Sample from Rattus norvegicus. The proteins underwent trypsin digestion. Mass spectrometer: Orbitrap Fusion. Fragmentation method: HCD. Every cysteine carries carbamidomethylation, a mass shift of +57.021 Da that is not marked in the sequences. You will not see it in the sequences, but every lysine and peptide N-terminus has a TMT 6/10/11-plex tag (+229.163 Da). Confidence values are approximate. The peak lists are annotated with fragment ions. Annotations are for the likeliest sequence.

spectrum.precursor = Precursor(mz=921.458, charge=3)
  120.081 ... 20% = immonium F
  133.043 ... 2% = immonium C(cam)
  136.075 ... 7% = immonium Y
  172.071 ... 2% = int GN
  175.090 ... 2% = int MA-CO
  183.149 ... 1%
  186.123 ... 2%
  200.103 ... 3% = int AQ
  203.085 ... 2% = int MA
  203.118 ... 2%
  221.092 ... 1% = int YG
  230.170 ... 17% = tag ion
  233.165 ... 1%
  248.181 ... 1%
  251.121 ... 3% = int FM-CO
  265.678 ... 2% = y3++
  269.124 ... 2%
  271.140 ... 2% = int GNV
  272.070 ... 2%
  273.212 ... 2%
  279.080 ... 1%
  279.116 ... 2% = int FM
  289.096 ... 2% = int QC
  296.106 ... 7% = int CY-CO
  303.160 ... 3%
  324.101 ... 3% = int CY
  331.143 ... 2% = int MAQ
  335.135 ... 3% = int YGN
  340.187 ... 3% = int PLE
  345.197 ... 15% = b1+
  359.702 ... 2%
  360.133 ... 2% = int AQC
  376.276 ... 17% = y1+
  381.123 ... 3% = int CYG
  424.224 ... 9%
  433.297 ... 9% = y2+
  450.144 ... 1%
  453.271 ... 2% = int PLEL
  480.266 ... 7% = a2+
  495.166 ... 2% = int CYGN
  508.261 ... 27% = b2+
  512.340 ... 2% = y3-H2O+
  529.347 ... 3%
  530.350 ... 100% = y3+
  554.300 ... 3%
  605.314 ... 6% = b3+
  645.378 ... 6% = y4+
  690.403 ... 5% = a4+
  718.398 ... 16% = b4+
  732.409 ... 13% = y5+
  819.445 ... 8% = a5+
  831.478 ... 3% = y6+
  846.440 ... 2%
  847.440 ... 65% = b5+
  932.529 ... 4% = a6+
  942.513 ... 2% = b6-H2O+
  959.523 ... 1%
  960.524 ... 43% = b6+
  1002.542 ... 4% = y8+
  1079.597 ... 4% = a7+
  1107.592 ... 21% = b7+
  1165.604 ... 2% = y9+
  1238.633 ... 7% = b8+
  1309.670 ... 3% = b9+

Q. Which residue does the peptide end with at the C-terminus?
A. Lysine, i.e. K.

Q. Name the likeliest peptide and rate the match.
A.
#1 DYPLELFMAQCYGNVSDPGK: 99%

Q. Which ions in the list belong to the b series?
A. b1, b2, b3, b4, b5, b6, b7, b8 and b9.

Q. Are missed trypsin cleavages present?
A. No missed sites.

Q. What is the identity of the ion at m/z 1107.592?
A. mz=1107.592; ion=b7+; description=the first 7 residues (DYPLELF), charge 1+

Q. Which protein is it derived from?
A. 2-oxoisovalerate dehydrogenase subunit alpha, mitochondrial (Bckdha, P11960), residues 164 to 183.